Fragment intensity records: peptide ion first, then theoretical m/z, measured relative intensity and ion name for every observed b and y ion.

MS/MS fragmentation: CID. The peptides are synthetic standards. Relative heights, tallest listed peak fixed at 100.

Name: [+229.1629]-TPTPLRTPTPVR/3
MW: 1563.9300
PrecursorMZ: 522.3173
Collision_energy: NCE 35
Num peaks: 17
175.12 30 y_1
285.17 4 y_5++
331.22 37 b_1
371.24 11 y_3
413.75 4 y_7++
448.28 56 b_6++
472.29 4 y_4
498.81 22 b_7++
529.32 30 b_3
569.34 48 y_5
597.86 70 b_9++
617.87 93 y_11++
626.37 7 b_4
646.38 19 b_10++
670.39 44 y_6
695.92 100 b_11++
739.46 11 b_5

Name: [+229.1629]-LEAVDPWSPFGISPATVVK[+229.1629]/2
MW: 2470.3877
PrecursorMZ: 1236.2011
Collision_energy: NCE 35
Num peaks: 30
376.28 4 y_1
472.30 11 b_2
475.34 4 y_2
543.33 11 b_3
574.41 2 y_3
642.40 12 b_4
675.46 3 y_4
746.50 2 y_5
757.43 100 b_5
843.55 15 y_6
854.48 2 b_6
857.99 1 y_14++
930.58 20 y_7
1040.56 8 b_7
1043.67 3 y_8
1100.69 9 y_9
1127.59 13 b_8
1247.76 1 y_10
1344.81 29 y_11
1371.71 4 b_10
1428.74 3 b_11
1431.84 14 y_12
1541.82 11 b_12
1617.92 2 y_13
1628.85 6 b_13
1714.97 84 y_14
1830.00 8 y_15
1929.07 1 y_16
1997.06 1 b_17
2000.11 1 y_17

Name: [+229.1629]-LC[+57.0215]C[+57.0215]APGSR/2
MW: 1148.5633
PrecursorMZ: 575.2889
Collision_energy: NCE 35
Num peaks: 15
175.12 10 y_1
319.17 2 y_3
324.15 3 y_6++
343.25 21 b_1
404.17 1 y_7++
416.23 26 y_4
487.26 15 y_5
503.28 40 b_2
647.29 22 y_6
663.32 34 b_3
734.35 100 b_4
807.32 53 y_7
831.41 2 b_5
888.43 13 b_6
975.46 27 b_7

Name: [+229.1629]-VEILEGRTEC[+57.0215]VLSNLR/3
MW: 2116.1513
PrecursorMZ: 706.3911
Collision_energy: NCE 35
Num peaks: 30
288.20 1 y_2
301.68 2 y_5++
329.24 4 b_1
402.25 1 y_3
458.28 8 b_2
489.28 5 y_4
513.81 8 b_7++
564.33 2 b_8++
571.37 8 b_3
602.36 8 y_5
624.33 1 y_10++
628.86 17 b_9++
652.84 100 y_11++
684.45 17 b_4
701.43 2 y_6
708.87 2 b_10++
717.36 2 y_12++
758.41 5 b_11++
773.90 4 y_13++
813.49 37 b_5
814.95 22 b_12++
830.45 14 y_14++
858.46 5 b_13++
861.46 13 y_7
870.51 3 b_6
894.97 14 y_15++
915.49 18 b_14++
972.03 12 b_15++
990.50 3 y_8
1091.55 5 y_9

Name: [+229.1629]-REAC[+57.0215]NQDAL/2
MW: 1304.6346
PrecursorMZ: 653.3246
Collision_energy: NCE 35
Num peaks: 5
386.27 1 b_1
494.75 3 b_6++
515.31 2 b_2
552.26 100 b_7++
587.78 19 b_8++

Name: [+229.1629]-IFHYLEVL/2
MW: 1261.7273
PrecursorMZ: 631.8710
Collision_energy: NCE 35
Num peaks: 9
343.25 1 b_1
395.73 11 b_4++
452.27 12 b_5++
490.32 3 b_2
516.79 100 b_6++
566.32 60 b_7++
790.44 5 b_4
903.53 5 b_5
1032.57 2 b_6

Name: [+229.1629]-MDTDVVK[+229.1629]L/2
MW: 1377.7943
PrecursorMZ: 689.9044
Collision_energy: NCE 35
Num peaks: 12
361.21 16 b_1
476.24 80 b_2
489.36 44 y_2
577.29 19 b_3
588.43 24 y_3
624.36 100 b_7++
692.31 7 b_4
791.38 22 b_5
802.52 10 y_5
890.45 23 b_6
903.57 59 y_6
1018.60 22 y_7

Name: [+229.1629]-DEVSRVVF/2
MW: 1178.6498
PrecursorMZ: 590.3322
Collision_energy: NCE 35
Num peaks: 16
265.15 5 y_2
345.20 30 b_1
408.72 100 b_5++
418.24 2 y_7++
458.26 58 b_6++
474.24 30 b_2
507.79 91 b_7++
520.32 3 y_4
573.31 32 b_3
607.36 7 y_5
660.34 10 b_4
706.42 29 y_6
816.44 2 b_5
835.47 32 y_7
915.51 4 b_6
1014.58 1 b_7

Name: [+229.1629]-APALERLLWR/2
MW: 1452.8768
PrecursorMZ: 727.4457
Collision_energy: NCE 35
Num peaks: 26
301.21 85 b_1
361.20 8 y_2
372.24 4 y_5++
398.26 6 b_2
434.27 15 b_6++
436.76 1 y_6++
469.30 19 b_3
474.28 10 y_3
490.81 8 b_7++
493.30 2 y_7++
528.82 13 y_8++
547.35 34 b_8++
577.35 50 y_9++
582.38 31 b_4
587.37 49 y_4
640.39 60 b_9++
711.42 100 b_5
743.47 39 y_5
867.52 16 b_6
872.51 5 y_6
980.61 11 b_7
985.59 7 y_7
1056.63 2 y_8
1093.69 57 b_8
1153.68 48 y_9
1279.77 64 b_9

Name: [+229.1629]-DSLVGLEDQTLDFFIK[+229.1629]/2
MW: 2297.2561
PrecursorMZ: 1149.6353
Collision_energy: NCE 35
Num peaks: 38
345.20 25 b_1
376.28 44 y_1
432.23 12 b_2
489.36 23 y_2
545.31 23 b_3
620.86 7 y_8++
636.43 15 y_3
644.38 44 b_4
678.37 2 y_9++
701.40 31 b_5
742.90 7 y_10++
783.50 100 y_4
799.44 7 y_11++
814.49 30 b_6
827.95 1 y_12++
877.48 8 y_13++
898.52 27 y_5
934.02 5 y_14++
943.53 42 b_7
977.54 11 y_15++
1011.61 19 y_6
1058.56 77 b_8
1112.66 41 y_7
1186.62 10 b_9
1240.71 22 y_8
1287.66 7 b_10
1355.74 8 y_9
1400.75 4 b_11
1484.78 8 y_10
1515.77 32 b_12
1597.87 5 y_11
1654.89 14 y_12
1662.84 3 b_13
1753.96 3 y_13
1809.91 11 b_14
1867.04 2 y_14
1922.99 11 b_15
1954.07 18 y_15

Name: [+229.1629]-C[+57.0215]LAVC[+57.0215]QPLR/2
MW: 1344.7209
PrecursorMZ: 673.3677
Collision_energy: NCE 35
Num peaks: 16
288.20 5 y_2
337.18 2 y_5++
385.26 15 y_3
386.71 5 y_6++
390.20 45 b_1
478.77 9 y_8++
503.28 39 b_2
513.31 11 y_4
574.32 100 b_3
772.41 36 y_6
833.42 24 b_5
843.45 58 y_7
956.53 59 y_8
961.48 77 b_6
1058.53 9 b_7
1171.62 32 b_8

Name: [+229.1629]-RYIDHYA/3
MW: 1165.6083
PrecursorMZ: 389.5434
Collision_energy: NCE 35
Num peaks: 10
193.64 2 b_1++
253.12 13 y_2
275.17 3 b_2++
309.65 3 y_5++
331.71 4 b_3++
457.76 100 b_5++
505.20 1 y_4
539.29 7 b_6++
549.33 2 b_2
777.45 1 b_4

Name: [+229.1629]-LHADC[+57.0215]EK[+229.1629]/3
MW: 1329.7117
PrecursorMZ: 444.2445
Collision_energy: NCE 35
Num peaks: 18
240.66 25 b_2++
276.18 13 b_3++
333.18 17 y_3++
333.69 100 b_4++
343.25 11 b_1
376.28 50 y_1
390.69 7 y_4++
413.71 30 b_5++
426.21 20 y_5++
478.23 18 b_6++
480.31 39 b_2
494.74 2 y_6++
505.32 37 y_2
551.35 12 b_3
665.35 34 y_3
666.38 25 b_4
780.38 10 y_4
851.41 2 y_5